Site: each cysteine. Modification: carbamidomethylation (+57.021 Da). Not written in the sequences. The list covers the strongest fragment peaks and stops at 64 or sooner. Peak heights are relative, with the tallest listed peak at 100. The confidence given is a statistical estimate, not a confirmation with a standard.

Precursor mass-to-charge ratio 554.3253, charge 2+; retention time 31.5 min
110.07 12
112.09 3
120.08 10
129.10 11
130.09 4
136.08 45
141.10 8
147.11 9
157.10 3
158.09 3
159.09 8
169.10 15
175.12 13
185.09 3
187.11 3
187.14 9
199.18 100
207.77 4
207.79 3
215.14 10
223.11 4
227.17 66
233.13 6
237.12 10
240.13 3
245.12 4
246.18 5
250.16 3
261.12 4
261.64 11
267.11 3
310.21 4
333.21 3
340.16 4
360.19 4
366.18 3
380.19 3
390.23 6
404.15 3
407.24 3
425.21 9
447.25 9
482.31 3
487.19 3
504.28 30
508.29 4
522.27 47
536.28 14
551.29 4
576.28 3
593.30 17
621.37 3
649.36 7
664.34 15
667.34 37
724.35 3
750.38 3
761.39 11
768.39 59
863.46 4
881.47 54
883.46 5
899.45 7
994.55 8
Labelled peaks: y1-H2O 129.10 | y1-NH3 130.09 | imm(Y) 136.08 | y1 147.11 | internal-SV-H2O 169.10 | internal-SV 187.11 | internal-IT-CO 187.14 | a2 199.18 | internal-IT 215.14 | b2 227.17 | y2 246.18 | y3 333.21 | y4 390.23 | y5 447.25 | y6 504.28 | y7 667.34 | y8-H2O 750.38 | y8 768.39 | y9-H2O 863.46 | y9 881.47 | y10 994.55
Assignment: ILITYGGGSVK
Estimated confidence: very high
Elemental formula: C51H86N12O15
Matched intensity: 62%
Bonds covered: 10 of 10
Measured neutral mass: 1106.636 Da

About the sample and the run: Proteolysis was carried out with trypsin. The spectra come from Q Exactive, and fragmentation was by HCD.